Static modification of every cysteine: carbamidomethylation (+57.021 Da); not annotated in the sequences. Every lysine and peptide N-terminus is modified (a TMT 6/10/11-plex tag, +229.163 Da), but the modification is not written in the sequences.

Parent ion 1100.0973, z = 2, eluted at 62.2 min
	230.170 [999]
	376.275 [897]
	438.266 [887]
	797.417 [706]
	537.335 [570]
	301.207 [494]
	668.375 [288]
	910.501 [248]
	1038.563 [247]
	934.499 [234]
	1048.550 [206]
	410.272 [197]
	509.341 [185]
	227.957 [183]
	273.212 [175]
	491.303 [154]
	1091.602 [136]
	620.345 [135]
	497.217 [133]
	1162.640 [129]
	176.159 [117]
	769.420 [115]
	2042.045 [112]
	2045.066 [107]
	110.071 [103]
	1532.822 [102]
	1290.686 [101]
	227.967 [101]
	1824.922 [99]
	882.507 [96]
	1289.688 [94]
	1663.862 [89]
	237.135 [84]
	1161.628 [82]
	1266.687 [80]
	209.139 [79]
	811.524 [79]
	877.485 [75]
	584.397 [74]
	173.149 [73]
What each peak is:
y1: 376.275
y2: 491.303
y3: 620.345
y6: 877.485
y7: 934.499
y8: 1048.550
y9: 1161.628
y10: 1289.688
b1: 301.207
b2: 438.266
b3: 537.335
b4: 668.375
b5: 797.417
b6: 910.501
b7: 1038.563
a1: 273.212
a2: 410.272
a3: 509.341
a5: 769.420
a6: 882.507
internal HV-28: 209.139
internal HV: 237.135
internal HVME: 497.217
imm(H): 110.071
tag ion: 230.170
y10 M+1: 1290.686
Call: AHVMEIQLNGGSIEDK
Certainty: 99%
Error: +1.3 ppm
Bonds covered: 13 of 15
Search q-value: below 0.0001
Residues the ladder does not order: G11-I13

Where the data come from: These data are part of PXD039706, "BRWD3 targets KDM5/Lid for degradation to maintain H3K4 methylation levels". Sample source (organism): Drosophila melanogaster. Sample conditions: material: embryos; time: 18-24 h after egg laying; extract: anti-HA immunoprecipitation; mixed conditions: BRWD3-HA IP and Oregon-R control IP, 3 replicates each. Proteolysis was carried out with trypsin. Spectra from Orbitrap Fusion, fragmentation method HCD.